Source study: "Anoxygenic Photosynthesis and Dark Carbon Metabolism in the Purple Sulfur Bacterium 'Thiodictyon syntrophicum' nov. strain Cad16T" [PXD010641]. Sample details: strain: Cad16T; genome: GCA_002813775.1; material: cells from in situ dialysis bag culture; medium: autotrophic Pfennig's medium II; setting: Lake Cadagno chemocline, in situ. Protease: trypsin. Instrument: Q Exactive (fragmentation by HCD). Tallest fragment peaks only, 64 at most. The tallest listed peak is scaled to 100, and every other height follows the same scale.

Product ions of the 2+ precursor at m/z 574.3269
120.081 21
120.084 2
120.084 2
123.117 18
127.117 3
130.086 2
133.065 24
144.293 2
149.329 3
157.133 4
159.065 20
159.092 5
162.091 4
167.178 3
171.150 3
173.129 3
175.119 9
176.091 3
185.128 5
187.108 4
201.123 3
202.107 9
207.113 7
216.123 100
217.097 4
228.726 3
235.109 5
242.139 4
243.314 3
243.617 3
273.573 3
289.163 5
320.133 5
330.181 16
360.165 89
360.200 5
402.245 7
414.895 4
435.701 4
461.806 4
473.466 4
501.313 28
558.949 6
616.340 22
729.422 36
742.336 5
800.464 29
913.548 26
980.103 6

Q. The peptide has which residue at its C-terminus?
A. Arginine (R)

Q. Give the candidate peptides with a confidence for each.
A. FSLAIDVINR - confident, 99%

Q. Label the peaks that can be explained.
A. y6 = 729.422 | y7 = 800.464 | y4 = 501.313 | y8 = 913.548 | y5 = 616.340 | immonium F = 120.081 | b3-H2O = 330.181 | y1 = 175.119 | a2 = 207.113 | y3 = 402.245 | b2 = 235.109 | y2 = 289.163 | b2-H2O = 217.097

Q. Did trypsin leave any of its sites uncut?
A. None present.

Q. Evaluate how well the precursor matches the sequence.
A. A theoretical m/z of 574.3271 puts the error at -0.4 ppm.

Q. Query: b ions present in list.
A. b2.